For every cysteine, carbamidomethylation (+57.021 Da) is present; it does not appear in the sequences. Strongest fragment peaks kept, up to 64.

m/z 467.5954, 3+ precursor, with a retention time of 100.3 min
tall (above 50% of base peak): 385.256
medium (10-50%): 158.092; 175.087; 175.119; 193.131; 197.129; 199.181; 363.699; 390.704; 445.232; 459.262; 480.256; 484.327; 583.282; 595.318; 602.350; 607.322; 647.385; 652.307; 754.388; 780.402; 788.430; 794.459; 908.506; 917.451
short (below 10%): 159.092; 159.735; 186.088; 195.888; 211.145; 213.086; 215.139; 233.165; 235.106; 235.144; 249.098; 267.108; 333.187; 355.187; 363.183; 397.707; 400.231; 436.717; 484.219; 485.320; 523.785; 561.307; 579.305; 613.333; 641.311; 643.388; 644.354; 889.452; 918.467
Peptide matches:
- LLEHNFYVPLR: confident
PTMs: none
Chemical formula: C67H101N17O16
Theoretical neutral mass: 1399.7612 Da
Explained intensity: 50%
Cleavages seen: 7 of 10
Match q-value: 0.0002
Protein's organism: Aquifex aeolicus
Observed mass: 1399.764 Da
Stretches of unproven order: L2-H4, P9-L10
Explained peaks: [(175.119, "y1+"), (385.256, "y3+"), (193.131, "y3++"), (484.327, "y4+"), (647.385, "y5+"), (794.459, "y6+"), (908.506, "y7+"), (644.354, "y10++"), (607.322, "b5+"), (754.388, "b6+"), (917.451, "b7+"), (158.092, "y1-NH3+"), (199.181, "a2+"), (889.452, "a7+"), (197.129, "int. VP"), (211.145, "int. PL"), (249.098, "int. EH-H2O"), (267.108, "int. EH")]

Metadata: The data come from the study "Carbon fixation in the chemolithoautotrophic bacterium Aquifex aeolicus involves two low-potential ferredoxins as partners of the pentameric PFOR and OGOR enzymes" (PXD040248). Taxon: Aquifex aeolicus. Experimental condition: strain: VF5; material: cells; medium: SME mineral medium with H2/CO2 and thiosulfate; time: late exponential phase; extract: soluble fraction. The digest was prepared with trypsin. Spectra were recorded on Q Exactive using HCD fragmentation.